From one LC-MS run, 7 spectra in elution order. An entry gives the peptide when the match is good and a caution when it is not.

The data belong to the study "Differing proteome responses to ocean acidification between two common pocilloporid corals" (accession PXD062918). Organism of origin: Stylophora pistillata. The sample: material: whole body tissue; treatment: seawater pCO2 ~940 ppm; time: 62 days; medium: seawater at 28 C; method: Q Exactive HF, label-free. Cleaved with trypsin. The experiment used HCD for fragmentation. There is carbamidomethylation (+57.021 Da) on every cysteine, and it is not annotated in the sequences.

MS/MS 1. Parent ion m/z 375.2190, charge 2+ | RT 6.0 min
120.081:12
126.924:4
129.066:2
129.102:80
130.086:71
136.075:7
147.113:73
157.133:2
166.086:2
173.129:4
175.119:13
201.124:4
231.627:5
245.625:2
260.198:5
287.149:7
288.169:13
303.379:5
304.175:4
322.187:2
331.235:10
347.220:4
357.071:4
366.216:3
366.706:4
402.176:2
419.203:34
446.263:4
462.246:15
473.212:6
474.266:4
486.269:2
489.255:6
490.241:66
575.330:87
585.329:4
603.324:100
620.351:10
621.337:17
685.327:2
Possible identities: no reliable match
Measured neutral mass: 748.423 Da

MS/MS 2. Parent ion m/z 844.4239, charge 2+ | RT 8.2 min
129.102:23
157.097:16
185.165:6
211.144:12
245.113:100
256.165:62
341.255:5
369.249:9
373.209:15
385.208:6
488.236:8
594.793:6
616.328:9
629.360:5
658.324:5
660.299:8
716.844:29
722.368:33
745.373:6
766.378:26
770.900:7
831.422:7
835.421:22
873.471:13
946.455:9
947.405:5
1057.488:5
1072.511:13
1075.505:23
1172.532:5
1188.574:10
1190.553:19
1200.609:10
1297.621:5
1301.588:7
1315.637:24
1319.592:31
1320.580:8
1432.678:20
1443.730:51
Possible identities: no peptide assigned
Measured neutral mass: 1686.833 Da

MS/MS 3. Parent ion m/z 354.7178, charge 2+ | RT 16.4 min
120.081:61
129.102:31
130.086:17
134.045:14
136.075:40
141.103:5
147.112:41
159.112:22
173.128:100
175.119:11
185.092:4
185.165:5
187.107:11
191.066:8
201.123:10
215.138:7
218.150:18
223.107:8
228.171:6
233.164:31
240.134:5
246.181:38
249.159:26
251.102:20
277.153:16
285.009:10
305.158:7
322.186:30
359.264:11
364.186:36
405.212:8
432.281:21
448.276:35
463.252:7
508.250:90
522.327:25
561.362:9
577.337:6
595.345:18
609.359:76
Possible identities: unidentified
Measured neutral mass: 707.421 Da

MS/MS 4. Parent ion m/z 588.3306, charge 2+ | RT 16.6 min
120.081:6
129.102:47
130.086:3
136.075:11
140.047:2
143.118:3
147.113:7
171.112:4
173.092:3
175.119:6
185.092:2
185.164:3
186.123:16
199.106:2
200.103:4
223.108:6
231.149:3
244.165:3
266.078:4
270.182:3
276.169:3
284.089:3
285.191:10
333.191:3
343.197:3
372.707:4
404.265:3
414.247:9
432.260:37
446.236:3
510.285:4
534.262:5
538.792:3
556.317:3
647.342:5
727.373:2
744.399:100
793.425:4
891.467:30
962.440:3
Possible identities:
1) VGKFPLSANSR	98%
Monoisotopic mass: 1174.6459 Da; Mass error: +0.7 ppm; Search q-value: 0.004; Source protein: Dihydrolipoyl dehydrogenase, mitochondrial (DLD, A0A2B4SYI1); Measured neutral mass: 1174.647 Da
Identified fragments: imm(F) at 120.081; a2 at 129.102; y1 at 175.119; int GK at 186.123; int KF at 276.169; b3 at 285.191; int GKF at 333.191; y7^2 at 372.707; a4 at 404.265; b4-H2O at 414.247; b4 at 432.260; y8^2 at 446.236; y9^2 at 510.285; y5 at 534.262; y10^2 at 538.792; y6 at 647.342; y7-NH3 at 727.373; y7 at 744.399; y8 at 891.467

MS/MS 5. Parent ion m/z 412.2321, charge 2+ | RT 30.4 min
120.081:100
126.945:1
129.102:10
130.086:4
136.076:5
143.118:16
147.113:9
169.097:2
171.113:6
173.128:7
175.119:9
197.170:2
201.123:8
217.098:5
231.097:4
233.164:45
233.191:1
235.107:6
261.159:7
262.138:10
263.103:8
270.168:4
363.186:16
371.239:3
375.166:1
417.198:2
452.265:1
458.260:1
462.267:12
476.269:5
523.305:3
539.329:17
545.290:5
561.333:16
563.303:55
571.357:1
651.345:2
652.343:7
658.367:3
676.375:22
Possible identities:
1) FLSLTDK	95%
Monoisotopic mass: 822.4487 Da; Mass error: +1.1 ppm; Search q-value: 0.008; Source protein: Endoplasmin (Hsp90b1, A0A2B4RPD3); Measured neutral mass: 822.450 Da
Identified fragments: imm(F) at 120.081; y1-H2O at 129.102; y1-NH3 at 130.086; y1 at 147.113; int LS-CO at 173.128; int LS at 201.123; a2 at 233.164; b2 at 261.159; y2 at 262.138; y3 at 363.186; int SLTD at 417.198; y4-H2O at 458.260; y4 at 476.269; y5-H2O at 545.290; y5 at 563.303; y6-H2O at 658.367

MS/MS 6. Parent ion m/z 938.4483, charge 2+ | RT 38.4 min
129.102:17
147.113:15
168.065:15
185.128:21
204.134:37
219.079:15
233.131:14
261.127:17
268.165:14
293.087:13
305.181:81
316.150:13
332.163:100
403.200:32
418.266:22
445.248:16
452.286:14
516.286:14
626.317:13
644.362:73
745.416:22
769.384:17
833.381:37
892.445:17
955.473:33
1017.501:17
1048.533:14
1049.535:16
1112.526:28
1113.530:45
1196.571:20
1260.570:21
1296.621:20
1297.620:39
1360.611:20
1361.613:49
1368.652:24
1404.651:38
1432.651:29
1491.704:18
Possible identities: unknown
Measured neutral mass: 1874.882 Da

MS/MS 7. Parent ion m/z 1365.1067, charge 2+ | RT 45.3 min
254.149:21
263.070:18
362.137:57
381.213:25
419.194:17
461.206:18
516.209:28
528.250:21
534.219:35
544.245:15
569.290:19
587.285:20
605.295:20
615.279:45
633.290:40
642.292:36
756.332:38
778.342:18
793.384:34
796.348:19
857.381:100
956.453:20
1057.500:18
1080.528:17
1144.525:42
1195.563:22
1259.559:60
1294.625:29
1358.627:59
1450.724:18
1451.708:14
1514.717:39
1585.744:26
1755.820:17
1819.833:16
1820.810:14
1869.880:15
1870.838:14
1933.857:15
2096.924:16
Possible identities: no confident match
Measured neutral mass: 2728.199 Da